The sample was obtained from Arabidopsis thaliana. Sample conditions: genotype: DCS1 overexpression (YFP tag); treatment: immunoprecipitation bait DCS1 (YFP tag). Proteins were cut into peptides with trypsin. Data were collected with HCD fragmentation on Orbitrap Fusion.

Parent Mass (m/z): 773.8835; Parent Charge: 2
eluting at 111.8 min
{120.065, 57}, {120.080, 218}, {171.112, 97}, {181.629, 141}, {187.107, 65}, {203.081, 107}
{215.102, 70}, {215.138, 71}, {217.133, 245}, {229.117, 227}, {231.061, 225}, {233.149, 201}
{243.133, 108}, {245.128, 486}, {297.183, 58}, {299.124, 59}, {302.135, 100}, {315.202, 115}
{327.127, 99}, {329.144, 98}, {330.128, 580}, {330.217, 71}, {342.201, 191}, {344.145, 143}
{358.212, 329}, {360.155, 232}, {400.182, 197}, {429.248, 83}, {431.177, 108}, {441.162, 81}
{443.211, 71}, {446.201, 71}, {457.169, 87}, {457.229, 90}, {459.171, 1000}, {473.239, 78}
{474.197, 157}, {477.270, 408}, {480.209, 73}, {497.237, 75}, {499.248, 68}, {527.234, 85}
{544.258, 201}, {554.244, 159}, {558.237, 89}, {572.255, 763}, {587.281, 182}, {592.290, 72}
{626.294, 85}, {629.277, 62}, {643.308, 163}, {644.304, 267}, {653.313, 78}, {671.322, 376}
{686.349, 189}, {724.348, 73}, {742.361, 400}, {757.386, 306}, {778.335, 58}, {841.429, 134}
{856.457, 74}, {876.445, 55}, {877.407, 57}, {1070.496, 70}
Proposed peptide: DDVELVAVNDPFIT
Reliability: 0.99
Modified residues: none | Formula: C69H107N15O25 | Theoretical neutral mass: 1545.7563 Da | Explained intensity: 76% | Precursor neutral mass: 1545.752 Da
Marked peaks: [(120.065, "y1"), (233.149, "y2"), (477.270, "y4"), (592.290, "y5"), (876.445, "y8"), (231.061, "b2"), (330.128, "b3"), (459.171, "b4"), (572.255, "b5"), (671.322, "b6"), (742.361, "b7"), (841.429, "b8"), (1070.496, "b10"), (215.138, "y2-H2O"), (441.162, "b4-H2O"), (554.244, "b5-H2O"), (653.313, "b6-H2O"), (724.348, "b7-H2O"), (302.135, "a3"), (431.177, "a4"), (544.258, "a5"), (171.112, "int. VA"), (187.107, "int. DV-CO"), (215.102, "int. DV"), (217.133, "int. PF-CO"), (229.117, "int. VE"), (243.133, "int. EL"), (245.128, "int. PF"), (327.127, "int. NDP"), (329.144, "int. VND"), (342.201, "int. VEL"), (344.145, "int. DVE"), (358.212, "int. PFI"), (360.155, "int. DPF"), (400.182, "int. AVND"), (457.229, "int. DVEL"), (473.239, "int. DPFI"), (474.197, "int. NDPF"), (120.080, "Imm-F")]